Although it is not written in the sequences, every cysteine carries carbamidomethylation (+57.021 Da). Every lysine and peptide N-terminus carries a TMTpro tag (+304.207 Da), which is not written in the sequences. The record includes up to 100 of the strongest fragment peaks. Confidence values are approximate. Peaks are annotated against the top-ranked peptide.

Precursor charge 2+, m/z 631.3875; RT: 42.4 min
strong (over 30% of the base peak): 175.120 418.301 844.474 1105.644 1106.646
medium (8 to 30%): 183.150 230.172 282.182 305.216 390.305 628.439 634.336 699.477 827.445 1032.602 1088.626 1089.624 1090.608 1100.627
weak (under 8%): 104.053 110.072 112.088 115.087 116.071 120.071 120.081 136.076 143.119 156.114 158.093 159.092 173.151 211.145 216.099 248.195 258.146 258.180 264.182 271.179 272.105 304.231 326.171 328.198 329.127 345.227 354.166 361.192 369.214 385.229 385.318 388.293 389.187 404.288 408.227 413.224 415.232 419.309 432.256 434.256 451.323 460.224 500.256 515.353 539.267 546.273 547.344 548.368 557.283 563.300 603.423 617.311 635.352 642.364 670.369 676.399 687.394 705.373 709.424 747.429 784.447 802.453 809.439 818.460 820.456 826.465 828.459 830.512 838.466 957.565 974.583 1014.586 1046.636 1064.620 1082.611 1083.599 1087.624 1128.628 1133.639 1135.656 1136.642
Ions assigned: 104.053 [immonium M], 112.088 [immonium R-NH3], 158.093 [y1-NH3], 175.120 [y1], 258.146 [internal-SGI], 271.179 [y2-NH3], 282.182 [internal-PIA], 305.216 [cleaved tag], 328.198 [y3-NH3], 345.227 [y3], 389.187 [internal-MSGI], 390.305 [a1], 413.224 [internal-PIAM], 415.232 [y4-NH3], 418.301 [b1], 432.256 [y4], 500.256 [internal-PIAMS], 515.353 [b2], 546.273 [y5-NH3], 563.300 [y5], 617.311 [y6-NH3], 628.439 [b3], 634.336 [y6], 699.477 [b4], 747.429 [y7], 826.465 [y8-H2O], 827.445 [y8-NH3], 830.512 [b5], 844.474 [y8], 974.583 [b7]
Matches:
- IPIAMSGIR (very high, 99%)
Calculated monoisotopic mass: 1260.7549 Da | Explained intensity: 45% | Bonds covered: 8 of 8 | From protein: Stalled ribosome sensor GCN1 (Gcn1, E9PVA8) | Taxon: Mus musculus | Measured neutral mass: 1260.760 Da

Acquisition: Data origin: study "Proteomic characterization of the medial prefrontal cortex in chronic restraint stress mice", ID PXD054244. Organism of origin: Mus musculus. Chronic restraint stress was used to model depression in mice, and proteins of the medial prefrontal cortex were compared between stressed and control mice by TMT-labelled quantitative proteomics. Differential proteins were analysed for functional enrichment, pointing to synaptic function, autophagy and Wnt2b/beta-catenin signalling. The sample: material: medial prefrontal cortex. Enzymatic digestion was performed using trypsin. The mass spectrometer used for acquisition was Orbitrap Fusion Lumos.